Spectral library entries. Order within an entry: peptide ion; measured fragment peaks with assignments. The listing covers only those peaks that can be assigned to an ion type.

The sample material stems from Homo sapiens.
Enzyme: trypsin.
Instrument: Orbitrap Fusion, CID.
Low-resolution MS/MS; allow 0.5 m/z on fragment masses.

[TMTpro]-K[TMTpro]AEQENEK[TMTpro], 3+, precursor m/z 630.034
369.2	17	b1++
404.8	15	b2++
451.3	37	y1
469.3	74	b3++
533.5	46	b4++
580.3	19	y2
597.8	66	b5++
624.4	100	p-H2O+++
694.5	28	y3
695.3	8	y3 13C
719.6	48	b7++
737.5	9	b1
823.5	17	y4
934.5	12	y5-NH3
951.6	12	y5
952.5	8	y5 13C
1151.8	13	y7
Estimated probability: 99%

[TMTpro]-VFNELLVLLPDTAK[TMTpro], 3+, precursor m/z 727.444
418.2	13	y5++
451.3	15	y1
452.3	2	y1 13C
475.0	5	y6++
510.9	5	b6++
522.3	8	y2
560.6	27	b7++
616.9	55	b8++
623.4	2	y3
673.6	100	b9++
817.4	5	y5-H2O
818.5	1	y5-H2O 13C
830.3	9	b12++
835.5	69	y5
836.5	28	y5 13C
856.8	17	b13-H2O++
865.7	4	b13++
948.5	3	y6
949.5	2	y6 13C
1020.6	1	b6
1061.7	1	y7
1119.8	2	b7
1120.7	1	b7 13C
1232.7	2	b8
1345.9	8	b9
1346.8	5	b9 13C
Estimated probability: 99%

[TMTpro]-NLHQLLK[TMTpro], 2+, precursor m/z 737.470
419.2	27	b1
451.3	71	y1
452.1	11	y1 13C
504.4	8	a2
532.3	27	b2
564.4	39	y2
565.4	6	y2 13C
641.4	13	a3
669.4	41	b3
670.2	12	b3 13C
677.5	33	y3
678.5	8	y3 13C
728.7	100	p-H2O++
769.5	6	a4
787.5	8	y4-H2O
788.6	15	y4-NH3
797.4	44	b4
798.5	9	b4 13C
805.6	33	y4
806.6	8	y4 13C
910.6	44	b5
911.5	13	b5 13C
942.6	39	y5
943.6	13	y5 13C
1023.6	56	b6
1024.6	25	b6 13C
1055.7	19	y6
1056.6	6	y6 13C
Estimated probability: 98%

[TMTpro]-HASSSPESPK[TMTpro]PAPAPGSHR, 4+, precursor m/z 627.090
445.4	25	y9++
501.1	34	b7++
544.5	30	b8++
553.3	35	y5
554.3	12	y5 13C
578.3	100	y14+++
595.8	74	b12+++
709.9	25	y11++
721.4	47	y7
722.5	21	y7 13C
753.7	27	y12++
756.4	11	b5-H2O
774.4	25	b5
809.0	59	b10++
866.7	55	y14++
889.5	45	y9
890.5	21	y9 13C
893.2	17	b12++
Estimated probability: 99%

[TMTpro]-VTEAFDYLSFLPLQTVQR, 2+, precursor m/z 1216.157
634.3	41	b3
841.5	100	y7
842.5	51	y7 13C
954.6	47	y8
967.6	64	b6
968.5	35	b6 13C
1101.7	58	y9
1130.4	40	b7
1188.8	71	y10
1189.7	44	y10 13C
1243.8	55	b8
1244.9	40	b8 13C
1464.7	62	y12
1477.8	32	b10
1579.7	45	y13
1590.9	46	b11
1591.8	51	b11 13C
1727.0	30	y14
Estimated probability: 99%

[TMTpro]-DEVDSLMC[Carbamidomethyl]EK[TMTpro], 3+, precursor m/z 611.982
370.8	63	y3++
382.2	11	b4++
425.9	4	b5++
436.4	47	y4++
451.4	100	y1
452.4	21	y1 13C
473.4	40	b6-H2O++
482.4	68	b6++
536.5	7	y6++
547.8	81	b7++
580.4	59	y2
581.4	15	y2 13C
594.2	16	y7++
627.9	28	b8++
692.4	29	b9++
722.4	5	y3-H2O
740.4	52	y3
741.5	17	y3 13C
832.4	6	b5-H2O
850.4	8	b5
871.5	15	y4
872.5	4	y4 13C
963.5	40	b6
964.5	17	b6 13C
1094.6	36	b7
1095.6	18	b7 13C
Estimated probability: 99%